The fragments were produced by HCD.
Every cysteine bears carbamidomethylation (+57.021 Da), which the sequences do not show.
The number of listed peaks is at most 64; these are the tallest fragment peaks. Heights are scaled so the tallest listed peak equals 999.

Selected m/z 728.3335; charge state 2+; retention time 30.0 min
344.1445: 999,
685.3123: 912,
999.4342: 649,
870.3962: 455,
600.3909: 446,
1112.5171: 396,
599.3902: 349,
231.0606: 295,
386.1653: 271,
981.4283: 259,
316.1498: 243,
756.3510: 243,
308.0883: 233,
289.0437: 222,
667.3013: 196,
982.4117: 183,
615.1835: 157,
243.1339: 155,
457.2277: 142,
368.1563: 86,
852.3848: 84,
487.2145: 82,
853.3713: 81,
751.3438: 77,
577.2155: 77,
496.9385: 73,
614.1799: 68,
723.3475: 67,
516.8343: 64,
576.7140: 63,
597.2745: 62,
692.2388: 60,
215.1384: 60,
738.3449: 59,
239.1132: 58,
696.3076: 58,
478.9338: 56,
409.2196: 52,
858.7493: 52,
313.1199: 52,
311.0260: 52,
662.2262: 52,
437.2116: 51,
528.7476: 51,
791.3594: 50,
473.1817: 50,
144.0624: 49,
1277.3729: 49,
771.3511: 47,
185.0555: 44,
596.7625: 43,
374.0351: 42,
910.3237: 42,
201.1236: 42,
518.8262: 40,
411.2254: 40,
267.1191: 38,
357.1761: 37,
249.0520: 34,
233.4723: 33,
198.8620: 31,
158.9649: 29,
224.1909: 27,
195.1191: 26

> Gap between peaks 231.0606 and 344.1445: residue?
Subtraction gives 113.0839, which matches the residue mass of leucine or isoleucine (L/I) (113.0841).

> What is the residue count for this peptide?
13 residues in total.

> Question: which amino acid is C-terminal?
Glutamate, written E.

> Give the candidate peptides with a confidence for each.
DDIIENAPTTHTE [0.99]

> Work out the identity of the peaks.
mz,ion
215.1384,internal IE-CO
231.0606,b2
239.1132,internal TH
243.1339,internal IE
316.1498,a3
344.1445,b3
357.1761,internal IEN
368.1563,y3-H2O
386.1653,y3
437.2116,internal PTTH
457.2277,b4
487.2145,y4
667.3013,y6-H2O
685.3123,y6
738.3449,y7-H2O
756.3510,y7
771.3511,b7
852.3848,y8-H2O
853.3713,y8-NH3
870.3962,y8
981.4283,y9-H2O
982.4117,y9-NH3
999.4342,y9
1112.5171,y10

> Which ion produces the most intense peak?
m/z 344.1445: b3, the first 3 residues (DDI), charge 1+.